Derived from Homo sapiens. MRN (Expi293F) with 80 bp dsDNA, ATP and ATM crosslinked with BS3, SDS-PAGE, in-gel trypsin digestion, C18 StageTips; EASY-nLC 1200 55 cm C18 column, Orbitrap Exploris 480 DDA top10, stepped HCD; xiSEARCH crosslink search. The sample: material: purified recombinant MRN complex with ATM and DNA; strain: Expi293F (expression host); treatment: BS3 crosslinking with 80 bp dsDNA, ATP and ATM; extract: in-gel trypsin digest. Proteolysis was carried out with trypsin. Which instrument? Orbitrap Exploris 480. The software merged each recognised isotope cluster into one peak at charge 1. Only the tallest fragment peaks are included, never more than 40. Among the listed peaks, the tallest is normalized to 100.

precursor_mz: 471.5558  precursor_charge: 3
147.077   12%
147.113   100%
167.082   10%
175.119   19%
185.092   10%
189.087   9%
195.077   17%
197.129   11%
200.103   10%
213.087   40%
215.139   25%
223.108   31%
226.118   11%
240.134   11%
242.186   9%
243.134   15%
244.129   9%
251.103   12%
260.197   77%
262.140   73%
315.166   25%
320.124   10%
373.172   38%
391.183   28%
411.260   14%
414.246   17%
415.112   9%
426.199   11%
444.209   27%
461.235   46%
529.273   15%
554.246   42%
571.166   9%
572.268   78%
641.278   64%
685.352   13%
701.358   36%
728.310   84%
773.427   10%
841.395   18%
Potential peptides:
1. [Carbamidomethyl]-KEEQLSSYEDK (uncertain, 45%)
2. K[Carbamidomethyl]EEQLSSYEDK (outside chance, 25%)
3. anything else (outside chance, 30%)
Interpreted peaks for the first candidate: {"147.113": "y1", "262.140": "y2", "391.183": "y3", "554.246": "y4", "641.278": "y5", "728.310": "y6", "841.395": "y7", "315.166": "b2", "444.209": "b3", "572.268": "b4", "685.352": "b5", "244.129": "y2-H2O", "373.172": "y3-H2O", "426.199": "b3-H2O", "223.108": "internal-SY-CO", "251.103": "internal-SY"}